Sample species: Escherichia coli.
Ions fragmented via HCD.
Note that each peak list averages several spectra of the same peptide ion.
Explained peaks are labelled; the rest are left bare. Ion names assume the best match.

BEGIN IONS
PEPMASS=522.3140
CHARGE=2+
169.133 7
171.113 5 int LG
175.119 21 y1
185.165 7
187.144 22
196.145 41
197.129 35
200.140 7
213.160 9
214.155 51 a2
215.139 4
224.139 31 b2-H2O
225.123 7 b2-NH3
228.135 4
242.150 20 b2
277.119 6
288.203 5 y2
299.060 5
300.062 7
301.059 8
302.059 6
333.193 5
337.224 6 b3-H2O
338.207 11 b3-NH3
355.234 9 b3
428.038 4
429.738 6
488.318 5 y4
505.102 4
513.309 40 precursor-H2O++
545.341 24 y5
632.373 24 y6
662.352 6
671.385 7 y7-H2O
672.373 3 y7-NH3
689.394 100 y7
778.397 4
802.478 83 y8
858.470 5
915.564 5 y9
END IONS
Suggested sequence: QLLGSGSILR
Estimated probability: 99%
PTMs: none; Intensity explained: 69%; Bond coverage: 8 of 9; From protein: Pyruvate dehydrogenase E1 component (aceE, P0AFG8); Species: Escherichia coli